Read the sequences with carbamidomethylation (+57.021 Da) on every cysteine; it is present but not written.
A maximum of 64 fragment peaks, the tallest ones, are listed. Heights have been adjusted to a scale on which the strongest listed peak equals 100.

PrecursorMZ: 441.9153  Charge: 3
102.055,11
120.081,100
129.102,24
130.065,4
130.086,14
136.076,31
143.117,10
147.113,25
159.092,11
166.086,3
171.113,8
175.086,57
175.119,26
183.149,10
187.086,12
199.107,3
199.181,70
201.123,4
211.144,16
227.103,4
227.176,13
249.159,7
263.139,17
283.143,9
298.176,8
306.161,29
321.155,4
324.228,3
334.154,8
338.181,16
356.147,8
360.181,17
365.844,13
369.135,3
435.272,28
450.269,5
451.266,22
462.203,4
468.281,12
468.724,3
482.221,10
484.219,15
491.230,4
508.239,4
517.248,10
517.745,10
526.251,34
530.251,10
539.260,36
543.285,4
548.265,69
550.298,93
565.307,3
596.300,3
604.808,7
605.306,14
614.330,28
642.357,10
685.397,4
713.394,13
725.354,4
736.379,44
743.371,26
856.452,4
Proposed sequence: VASPLIEYLYR 0.99
Modifications: none
Theoretical neutral mass: 1322.7234 Da
Precursor error: +0.5 ppm
Cleavages seen: 7 of 10
Protein match: Saccharopine dehydrogenase (NAD(+), L-glutamate-forming) (PSYICH_LOCUS3870, A0A9P0CQT4)
Position in protein: 496-506
Taxon: Psylliodes chrysocephalus
Measured neutral mass: 1322.724 Da
Residues the ladder does not order: V1-A2, S3-L5
Ions assigned:
102.06: immonium E
136.08: immonium Y
143.12: a2
171.11: b2
175.12: y1
321.16: y2-NH3
338.18: y2
450.27: b5-H2O
451.27: y3
468.28: b5
614.33: y4
725.35: y5-H2O
743.37: y5
856.45: y6

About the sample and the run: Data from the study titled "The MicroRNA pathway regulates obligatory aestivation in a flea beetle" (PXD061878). Sample: Psylliodes chrysocephalus. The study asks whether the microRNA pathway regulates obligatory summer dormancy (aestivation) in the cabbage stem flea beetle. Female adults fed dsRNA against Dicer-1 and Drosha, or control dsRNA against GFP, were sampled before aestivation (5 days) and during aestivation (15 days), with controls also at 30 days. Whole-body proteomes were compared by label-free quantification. Sample details: material: whole body, adult females (pool of 4). Proteins were subjected to digestion with trypsin. Acquisition details: instrument Q Exactive, fragmentation HCD.